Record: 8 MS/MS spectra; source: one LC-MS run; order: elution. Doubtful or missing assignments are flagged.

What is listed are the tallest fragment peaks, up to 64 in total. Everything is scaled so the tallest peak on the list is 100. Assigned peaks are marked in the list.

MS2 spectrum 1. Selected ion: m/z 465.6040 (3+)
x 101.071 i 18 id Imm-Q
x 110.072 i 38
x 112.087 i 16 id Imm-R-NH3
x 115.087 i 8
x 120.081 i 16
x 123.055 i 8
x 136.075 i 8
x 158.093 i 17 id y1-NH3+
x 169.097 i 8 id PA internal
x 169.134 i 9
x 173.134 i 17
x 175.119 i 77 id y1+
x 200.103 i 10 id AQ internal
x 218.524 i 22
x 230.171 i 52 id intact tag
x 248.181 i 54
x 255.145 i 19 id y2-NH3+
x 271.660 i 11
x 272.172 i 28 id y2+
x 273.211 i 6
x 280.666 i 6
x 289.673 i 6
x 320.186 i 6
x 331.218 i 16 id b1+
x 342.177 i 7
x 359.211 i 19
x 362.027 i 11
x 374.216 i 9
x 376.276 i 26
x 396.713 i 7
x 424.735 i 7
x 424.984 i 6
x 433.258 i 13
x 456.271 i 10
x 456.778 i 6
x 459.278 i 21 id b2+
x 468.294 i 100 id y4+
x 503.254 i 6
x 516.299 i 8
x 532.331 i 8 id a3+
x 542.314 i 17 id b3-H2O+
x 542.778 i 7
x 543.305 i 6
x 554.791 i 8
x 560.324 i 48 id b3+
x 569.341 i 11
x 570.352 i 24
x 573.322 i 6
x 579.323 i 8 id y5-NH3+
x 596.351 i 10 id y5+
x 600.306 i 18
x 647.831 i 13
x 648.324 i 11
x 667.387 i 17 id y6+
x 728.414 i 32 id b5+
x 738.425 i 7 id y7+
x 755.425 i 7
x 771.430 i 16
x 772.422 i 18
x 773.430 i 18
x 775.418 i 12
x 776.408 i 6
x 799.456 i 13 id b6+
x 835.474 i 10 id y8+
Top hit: (+229.16)-TQTPAAQPVPR (prob. 99%)

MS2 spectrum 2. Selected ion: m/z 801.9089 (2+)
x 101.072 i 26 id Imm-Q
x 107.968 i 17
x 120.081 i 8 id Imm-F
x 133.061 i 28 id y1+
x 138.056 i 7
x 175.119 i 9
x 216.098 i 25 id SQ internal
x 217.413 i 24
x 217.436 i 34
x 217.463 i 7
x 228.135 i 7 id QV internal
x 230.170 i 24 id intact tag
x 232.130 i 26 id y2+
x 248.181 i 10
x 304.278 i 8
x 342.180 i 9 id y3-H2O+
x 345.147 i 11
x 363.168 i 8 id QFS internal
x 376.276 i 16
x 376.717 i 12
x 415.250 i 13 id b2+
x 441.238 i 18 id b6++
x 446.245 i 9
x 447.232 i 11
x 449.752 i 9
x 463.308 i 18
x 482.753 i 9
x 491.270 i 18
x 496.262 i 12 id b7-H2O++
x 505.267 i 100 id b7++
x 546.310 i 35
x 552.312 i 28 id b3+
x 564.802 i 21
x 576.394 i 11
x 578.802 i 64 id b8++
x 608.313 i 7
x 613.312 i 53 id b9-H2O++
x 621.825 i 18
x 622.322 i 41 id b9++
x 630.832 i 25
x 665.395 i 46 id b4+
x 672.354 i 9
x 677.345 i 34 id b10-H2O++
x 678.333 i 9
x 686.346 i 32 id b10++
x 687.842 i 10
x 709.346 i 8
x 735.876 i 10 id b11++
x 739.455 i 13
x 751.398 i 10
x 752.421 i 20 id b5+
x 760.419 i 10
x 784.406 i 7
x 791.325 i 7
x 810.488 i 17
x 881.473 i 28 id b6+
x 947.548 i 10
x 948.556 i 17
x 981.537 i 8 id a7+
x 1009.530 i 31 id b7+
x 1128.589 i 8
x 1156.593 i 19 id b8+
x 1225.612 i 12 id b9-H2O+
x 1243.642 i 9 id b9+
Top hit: (+229.16)-GQHLSEQFSQVN (prob. 99%)

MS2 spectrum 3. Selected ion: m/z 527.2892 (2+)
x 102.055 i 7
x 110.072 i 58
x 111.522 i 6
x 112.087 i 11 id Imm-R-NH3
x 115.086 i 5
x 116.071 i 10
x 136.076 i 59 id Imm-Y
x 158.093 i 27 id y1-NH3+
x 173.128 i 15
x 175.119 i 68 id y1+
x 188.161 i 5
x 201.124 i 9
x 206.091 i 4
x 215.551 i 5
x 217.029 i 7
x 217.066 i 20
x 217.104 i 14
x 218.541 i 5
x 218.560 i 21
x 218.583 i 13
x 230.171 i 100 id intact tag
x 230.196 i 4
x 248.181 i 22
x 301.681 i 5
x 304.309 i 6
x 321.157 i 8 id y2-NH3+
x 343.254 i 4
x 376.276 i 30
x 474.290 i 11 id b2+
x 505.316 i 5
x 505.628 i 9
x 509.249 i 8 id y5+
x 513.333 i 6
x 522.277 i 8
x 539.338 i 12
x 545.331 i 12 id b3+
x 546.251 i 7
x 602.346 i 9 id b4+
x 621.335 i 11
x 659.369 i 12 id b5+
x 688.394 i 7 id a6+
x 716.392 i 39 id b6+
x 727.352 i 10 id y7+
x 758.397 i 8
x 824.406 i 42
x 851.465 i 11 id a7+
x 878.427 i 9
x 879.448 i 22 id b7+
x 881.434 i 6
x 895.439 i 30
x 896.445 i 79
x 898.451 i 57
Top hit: (+229.16)-PFAGGGYR (prob. 99%)

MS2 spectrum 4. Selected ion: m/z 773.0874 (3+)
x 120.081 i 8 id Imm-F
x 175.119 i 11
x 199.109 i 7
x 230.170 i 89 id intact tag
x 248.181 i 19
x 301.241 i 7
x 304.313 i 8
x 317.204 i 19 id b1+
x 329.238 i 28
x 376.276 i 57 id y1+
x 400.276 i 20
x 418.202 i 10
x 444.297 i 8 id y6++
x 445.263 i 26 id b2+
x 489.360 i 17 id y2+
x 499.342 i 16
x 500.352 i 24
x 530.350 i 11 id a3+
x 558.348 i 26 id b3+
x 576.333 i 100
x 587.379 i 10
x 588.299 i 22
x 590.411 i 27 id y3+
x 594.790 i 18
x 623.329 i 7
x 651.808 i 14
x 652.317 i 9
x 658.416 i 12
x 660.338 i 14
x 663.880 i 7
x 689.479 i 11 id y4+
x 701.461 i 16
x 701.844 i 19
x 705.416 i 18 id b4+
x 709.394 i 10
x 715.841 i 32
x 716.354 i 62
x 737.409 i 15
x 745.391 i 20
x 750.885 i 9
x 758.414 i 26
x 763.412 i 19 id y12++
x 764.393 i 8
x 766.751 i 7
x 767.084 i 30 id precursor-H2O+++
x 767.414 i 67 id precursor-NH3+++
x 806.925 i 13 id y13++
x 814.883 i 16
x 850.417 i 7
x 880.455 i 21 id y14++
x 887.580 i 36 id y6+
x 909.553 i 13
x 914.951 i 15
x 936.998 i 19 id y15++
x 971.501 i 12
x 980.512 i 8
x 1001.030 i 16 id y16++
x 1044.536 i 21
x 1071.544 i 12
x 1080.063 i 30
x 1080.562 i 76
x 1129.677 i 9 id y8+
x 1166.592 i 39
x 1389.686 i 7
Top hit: (+229.16)-SQIFSTASDNQPTVTIK(+229.16) + a sodium ion in place of a proton (+21.982 Da) (site open) (prob. 90%)

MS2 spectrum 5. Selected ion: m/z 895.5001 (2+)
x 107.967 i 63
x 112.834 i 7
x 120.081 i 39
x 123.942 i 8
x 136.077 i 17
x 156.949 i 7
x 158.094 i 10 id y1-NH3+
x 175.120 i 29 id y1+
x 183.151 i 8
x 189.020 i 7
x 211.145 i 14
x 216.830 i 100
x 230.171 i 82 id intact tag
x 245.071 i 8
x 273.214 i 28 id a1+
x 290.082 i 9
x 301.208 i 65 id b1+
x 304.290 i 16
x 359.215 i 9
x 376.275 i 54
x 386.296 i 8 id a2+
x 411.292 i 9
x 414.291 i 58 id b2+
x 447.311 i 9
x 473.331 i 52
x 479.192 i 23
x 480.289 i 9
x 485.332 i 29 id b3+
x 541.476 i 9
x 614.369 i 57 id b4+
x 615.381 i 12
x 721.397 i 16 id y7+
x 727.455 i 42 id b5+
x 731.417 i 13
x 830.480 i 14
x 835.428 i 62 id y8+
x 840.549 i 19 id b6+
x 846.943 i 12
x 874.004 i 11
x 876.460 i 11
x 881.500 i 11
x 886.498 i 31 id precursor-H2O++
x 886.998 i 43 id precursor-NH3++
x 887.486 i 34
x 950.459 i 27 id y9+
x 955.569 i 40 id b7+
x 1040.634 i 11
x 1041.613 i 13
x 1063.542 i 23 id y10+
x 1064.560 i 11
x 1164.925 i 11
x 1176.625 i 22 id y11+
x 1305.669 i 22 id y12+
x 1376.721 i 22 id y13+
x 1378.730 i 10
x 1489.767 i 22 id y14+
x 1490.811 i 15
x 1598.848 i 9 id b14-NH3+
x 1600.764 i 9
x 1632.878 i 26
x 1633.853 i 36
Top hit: (+229.16)-ALAELIDNSLSATSR (prob. 99%)

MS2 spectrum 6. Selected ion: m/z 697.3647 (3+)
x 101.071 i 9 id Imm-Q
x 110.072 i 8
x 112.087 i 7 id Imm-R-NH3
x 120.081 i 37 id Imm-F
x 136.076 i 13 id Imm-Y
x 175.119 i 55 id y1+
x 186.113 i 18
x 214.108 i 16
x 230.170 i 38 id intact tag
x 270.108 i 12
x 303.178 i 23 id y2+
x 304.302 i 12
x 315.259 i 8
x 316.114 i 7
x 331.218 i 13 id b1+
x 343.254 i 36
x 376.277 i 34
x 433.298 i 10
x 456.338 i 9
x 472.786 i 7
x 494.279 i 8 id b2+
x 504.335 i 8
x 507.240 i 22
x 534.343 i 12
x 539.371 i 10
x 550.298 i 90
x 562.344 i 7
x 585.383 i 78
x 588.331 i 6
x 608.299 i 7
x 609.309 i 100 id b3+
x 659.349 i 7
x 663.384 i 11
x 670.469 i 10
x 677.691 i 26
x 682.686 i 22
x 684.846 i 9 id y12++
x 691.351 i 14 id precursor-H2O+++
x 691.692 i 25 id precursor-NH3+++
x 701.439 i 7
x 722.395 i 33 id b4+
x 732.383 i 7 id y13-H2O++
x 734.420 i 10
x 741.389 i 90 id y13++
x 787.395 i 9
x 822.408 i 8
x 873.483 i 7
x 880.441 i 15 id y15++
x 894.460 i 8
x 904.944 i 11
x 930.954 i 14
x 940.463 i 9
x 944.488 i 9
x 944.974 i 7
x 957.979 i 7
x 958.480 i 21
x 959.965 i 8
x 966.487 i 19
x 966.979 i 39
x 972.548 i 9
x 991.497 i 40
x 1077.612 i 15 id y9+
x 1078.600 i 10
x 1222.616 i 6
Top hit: (+229.16)-TYDLPGDFLTQALTQR + a sodium ion in place of a proton (+21.982 Da) (site open) (prob. 40%)

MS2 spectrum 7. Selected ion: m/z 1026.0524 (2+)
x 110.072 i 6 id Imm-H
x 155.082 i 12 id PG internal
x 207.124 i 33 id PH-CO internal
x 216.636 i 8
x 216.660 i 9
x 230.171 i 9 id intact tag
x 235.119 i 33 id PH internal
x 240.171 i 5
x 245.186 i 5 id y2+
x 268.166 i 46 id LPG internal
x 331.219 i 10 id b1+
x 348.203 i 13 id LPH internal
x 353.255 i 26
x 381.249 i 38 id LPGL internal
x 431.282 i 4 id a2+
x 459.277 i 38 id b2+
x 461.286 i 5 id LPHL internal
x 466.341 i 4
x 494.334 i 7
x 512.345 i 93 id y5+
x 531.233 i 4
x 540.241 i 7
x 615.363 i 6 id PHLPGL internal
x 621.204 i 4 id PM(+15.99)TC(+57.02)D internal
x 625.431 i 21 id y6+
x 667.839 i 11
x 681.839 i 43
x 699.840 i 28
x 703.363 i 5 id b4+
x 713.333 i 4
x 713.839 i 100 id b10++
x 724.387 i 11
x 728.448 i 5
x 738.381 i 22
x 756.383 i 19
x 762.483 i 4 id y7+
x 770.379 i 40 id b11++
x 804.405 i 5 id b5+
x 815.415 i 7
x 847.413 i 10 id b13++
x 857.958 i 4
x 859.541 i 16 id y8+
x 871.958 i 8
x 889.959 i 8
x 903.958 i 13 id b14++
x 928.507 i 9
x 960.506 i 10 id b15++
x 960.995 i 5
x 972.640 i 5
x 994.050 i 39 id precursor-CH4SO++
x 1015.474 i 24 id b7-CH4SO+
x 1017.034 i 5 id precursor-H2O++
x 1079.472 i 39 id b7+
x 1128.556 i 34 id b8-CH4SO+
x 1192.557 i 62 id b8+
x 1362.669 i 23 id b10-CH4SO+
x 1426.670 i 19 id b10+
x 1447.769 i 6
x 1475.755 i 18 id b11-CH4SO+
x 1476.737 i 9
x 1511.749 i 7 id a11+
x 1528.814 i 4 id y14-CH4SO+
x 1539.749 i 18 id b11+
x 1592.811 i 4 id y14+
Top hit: (+229.16)-TQPM(+15.99)TC(+57.02)DLPHLPGLLL (prob. 95%)

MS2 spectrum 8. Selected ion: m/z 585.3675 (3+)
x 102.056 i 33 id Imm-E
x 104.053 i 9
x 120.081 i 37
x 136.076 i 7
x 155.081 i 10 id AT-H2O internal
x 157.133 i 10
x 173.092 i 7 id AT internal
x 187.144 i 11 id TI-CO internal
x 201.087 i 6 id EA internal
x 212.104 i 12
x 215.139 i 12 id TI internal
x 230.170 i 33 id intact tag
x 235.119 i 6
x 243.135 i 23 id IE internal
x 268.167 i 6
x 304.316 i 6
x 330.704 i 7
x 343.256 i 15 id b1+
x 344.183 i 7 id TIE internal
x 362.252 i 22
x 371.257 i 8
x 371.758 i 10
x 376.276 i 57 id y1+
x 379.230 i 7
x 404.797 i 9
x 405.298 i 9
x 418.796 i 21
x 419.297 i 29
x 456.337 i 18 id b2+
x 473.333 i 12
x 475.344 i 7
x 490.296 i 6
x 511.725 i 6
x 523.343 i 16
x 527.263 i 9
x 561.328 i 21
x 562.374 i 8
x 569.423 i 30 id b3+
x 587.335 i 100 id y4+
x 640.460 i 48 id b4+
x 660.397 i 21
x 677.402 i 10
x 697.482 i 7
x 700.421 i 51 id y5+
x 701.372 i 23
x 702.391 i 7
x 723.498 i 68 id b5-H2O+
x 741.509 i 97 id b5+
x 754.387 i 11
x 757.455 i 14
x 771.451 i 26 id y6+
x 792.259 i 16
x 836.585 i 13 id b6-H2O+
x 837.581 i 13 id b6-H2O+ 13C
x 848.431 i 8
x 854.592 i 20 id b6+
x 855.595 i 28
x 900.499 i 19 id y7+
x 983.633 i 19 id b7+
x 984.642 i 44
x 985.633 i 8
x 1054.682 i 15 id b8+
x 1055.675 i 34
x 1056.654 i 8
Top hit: (+229.16)-LLLATIEAIN(-17.03)GGK(+229.16) (prob. 70%)

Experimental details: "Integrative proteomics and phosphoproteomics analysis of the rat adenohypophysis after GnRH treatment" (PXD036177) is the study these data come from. The sample was taken from Rattus norvegicus. Sample details: material: adenohypophysis; multiplexed conditions: negative control and GnRH (gonadorelin) treated. Protease: trypsin. Data were collected with HCD fragmentation on Q Exactive HF.